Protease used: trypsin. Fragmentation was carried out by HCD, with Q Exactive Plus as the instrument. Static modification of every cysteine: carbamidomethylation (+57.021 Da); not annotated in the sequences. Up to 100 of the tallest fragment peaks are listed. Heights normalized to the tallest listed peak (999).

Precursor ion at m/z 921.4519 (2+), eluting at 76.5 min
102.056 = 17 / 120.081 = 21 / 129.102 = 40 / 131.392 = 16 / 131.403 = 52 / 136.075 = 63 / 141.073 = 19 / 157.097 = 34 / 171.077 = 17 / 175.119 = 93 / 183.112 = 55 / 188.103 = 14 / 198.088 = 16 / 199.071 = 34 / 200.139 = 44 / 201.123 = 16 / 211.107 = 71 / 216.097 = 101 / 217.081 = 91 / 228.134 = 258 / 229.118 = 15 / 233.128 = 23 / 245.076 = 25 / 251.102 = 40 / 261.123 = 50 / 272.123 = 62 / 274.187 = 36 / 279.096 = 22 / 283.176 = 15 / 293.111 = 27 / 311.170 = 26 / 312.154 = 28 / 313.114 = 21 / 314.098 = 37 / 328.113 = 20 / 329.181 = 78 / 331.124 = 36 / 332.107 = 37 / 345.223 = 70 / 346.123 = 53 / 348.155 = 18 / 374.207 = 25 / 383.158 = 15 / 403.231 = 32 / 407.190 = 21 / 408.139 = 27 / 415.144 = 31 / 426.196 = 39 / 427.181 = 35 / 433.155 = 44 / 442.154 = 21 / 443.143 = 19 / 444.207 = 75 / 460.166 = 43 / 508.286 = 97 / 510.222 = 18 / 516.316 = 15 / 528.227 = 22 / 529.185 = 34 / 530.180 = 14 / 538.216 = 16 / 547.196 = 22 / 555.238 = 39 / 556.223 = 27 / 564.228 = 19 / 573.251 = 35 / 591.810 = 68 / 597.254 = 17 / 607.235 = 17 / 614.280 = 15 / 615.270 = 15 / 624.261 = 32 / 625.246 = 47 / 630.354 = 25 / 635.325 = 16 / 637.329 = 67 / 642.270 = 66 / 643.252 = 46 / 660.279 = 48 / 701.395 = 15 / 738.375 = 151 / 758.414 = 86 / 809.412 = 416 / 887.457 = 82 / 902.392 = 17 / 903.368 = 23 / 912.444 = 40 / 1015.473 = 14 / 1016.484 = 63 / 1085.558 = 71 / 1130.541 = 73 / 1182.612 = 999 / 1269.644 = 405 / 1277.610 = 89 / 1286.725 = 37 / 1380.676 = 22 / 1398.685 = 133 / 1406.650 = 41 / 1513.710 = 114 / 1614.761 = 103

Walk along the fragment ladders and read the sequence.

Precursor (2+) at m/z 921.4519: neutral mass 1840.889 Da.

With water plus a proton (19.018) as the starting point, the y ladder from the C-terminus reads:
y1 175.119: +156.101 = R
y3 345.223: +170.104 = maybe A + V, or G + L/I; order not shown
y4 508.286: +163.063 = Y
y5 637.329: +129.043 = E
y6 738.375: +101.046 = T
y7 809.412: +71.037 = A
y9 1085.558: +276.146 = maybe L/I + Y; order not shown
y10 1182.612: +97.054 = P
y11 1269.644: +87.032 = S
y12 1398.685: +129.041 = E
y13 1513.710: +115.025 = D
y14 1614.761: +101.051 = T
Delta mass, final y ion to intact peptide (MH+): 227.14 = maybe A + R, or L/I + N, or Q + V; order not shown

In the b series, reading runs from the N-terminus and begins at a proton (1.007):
b2 228.134: +227.127 = maybe A + R, or L/I + N, or Q + V; order not shown
b3 329.181: +101.047 = T
b4 444.207: +115.026 = D
b5 573.251: +129.044 = E
b6 660.279: +87.028 = S

From these steps alone: [gap 227.127]TDESP[gap 276.146]ATEY[gap 170.104]R.

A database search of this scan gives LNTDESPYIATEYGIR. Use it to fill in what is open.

Gap 227.127 -> LN (227.127)
Gap 276.146 -> YI (276.147)
Gap 170.104 -> GI (170.106)
The peptide's calculated mass is 1840.884 Da.

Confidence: 99%
Ion assignments:
mz,ion
102.056,imm(E)
136.075,imm(Y)
175.119,y1
188.103,internal-NT-CO
198.088,internal-NT-H2O
199.071,internal-TD-H2O
200.139,a2
211.107,b2-NH3
216.097,internal-NT
217.081,internal-TD
228.134,b2
233.128,internal-PY-CO
245.076,internal-DE
261.123,internal-PY
293.111,internal-EY
311.170,b3-H2O
312.154,b3-NH3
313.114,internal-NTD-H2O
314.098,internal-DES-H2O
328.113,internal-TDE-H2O
329.181,b3
331.124,internal-NTD
332.107,internal-DES
345.223,y3
346.123,internal-TDE
348.155,internal-SPY
374.207,internal-PYI
426.196,b4-H2O
427.181,b4-NH3
433.155,internal-TDES
444.207,b4
460.166,internal-NTDE
508.286,y4
555.238,b5-H2O
556.223,b5-NH3
573.251,b5
591.810,y10++
635.325,y11++
637.329,y5
642.270,b6-H2O
643.252,b6-NH3
660.279,b6
738.375,y6
809.412,y7
902.392,b8-H2O
903.368,b8-NH3
912.444,parent-H2O++
1015.473,b9-H2O
1085.558,y9
1182.612,y10
1269.644,y11
1380.676,y12-H2O
1398.685,y12
1513.710,y13
1614.761,y14